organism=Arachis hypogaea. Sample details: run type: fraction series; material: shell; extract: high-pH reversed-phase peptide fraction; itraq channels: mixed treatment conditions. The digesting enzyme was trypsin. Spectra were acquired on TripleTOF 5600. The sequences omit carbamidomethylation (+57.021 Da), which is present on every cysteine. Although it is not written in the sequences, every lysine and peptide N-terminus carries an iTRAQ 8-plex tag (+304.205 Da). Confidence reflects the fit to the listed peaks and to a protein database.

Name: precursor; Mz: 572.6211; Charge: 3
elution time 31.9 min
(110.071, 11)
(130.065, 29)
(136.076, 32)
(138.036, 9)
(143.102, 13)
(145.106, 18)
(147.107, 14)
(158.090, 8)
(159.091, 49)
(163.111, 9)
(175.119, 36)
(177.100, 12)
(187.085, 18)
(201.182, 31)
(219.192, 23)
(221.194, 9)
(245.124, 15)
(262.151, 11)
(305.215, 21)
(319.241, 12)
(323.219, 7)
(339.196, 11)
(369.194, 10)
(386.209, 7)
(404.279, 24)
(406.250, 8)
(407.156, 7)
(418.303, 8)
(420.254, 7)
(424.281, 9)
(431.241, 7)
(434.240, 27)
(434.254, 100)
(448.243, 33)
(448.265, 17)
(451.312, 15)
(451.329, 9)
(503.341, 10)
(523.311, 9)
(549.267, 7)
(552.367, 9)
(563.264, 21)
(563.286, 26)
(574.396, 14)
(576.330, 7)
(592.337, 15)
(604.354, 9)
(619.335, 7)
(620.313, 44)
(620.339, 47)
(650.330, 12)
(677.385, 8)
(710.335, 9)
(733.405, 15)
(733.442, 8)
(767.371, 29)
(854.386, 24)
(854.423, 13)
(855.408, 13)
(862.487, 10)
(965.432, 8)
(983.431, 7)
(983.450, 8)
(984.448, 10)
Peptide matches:
- EWLESGFDSVSR (prob. 0.99)
Mods: only the fixed ones | Calculated mass: 1714.8469 Da | Precursor mass error: -3.2 ppm | Explained intensity: 42% | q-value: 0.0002 | Order not fixed by the main ion series: S9-V10
Identified fragments:
(110.071, 11) = n/a
(130.065, 29) = n/a
(136.076, 32) = n/a
(138.036, 9) = n/a
(143.102, 13) = n/a
(145.106, 18) = n/a
(147.107, 14) = n/a
(158.090, 8) = y1-NH3
(159.091, 49) = immonium W
(163.111, 9) = n/a
(175.119, 36) = y1
(177.100, 12) = n/a
(187.085, 18) = n/a
(201.182, 31) = n/a
(219.192, 23) = n/a
(221.194, 9) = n/a
(245.124, 15) = y2-NH3
(262.151, 11) = y2
(305.215, 21) = intact tag
(319.241, 12) = n/a
(323.219, 7) = n/a
(339.196, 11) = n/a
(369.194, 10) = n/a
(386.209, 7) = n/a
(404.279, 24) = n/a
(406.250, 8) = n/a
(407.156, 7) = int. SGFD
(418.303, 8) = n/a
(420.254, 7) = n/a
(424.281, 9) = n/a
(431.241, 7) = n/a
(434.240, 27) = n/a
(434.254, 100) = b1
(448.243, 33) = y4
(448.265, 17) = n/a
(451.312, 15) = n/a
(451.329, 9) = n/a
(503.341, 10) = n/a
(523.311, 9) = n/a
(549.267, 7) = n/a
(552.367, 9) = n/a
(563.264, 21) = n/a
(563.286, 26) = y5
(574.396, 14) = n/a
(576.330, 7) = n/a
(592.337, 15) = a2
(604.354, 9) = n/a
(619.335, 7) = n/a
(620.313, 44) = n/a
(620.339, 47) = b2
(650.330, 12) = n/a
(677.385, 8) = n/a
(710.335, 9) = y6
(733.405, 15) = b3
(733.442, 8) = n/a
(767.371, 29) = y7
(854.386, 24) = y8
(854.423, 13) = n/a
(855.408, 13) = n/a
(862.487, 10) = n/a
(965.432, 8) = y9-H2O
(983.431, 7) = n/a
(983.450, 8) = y9
(984.448, 10) = n/a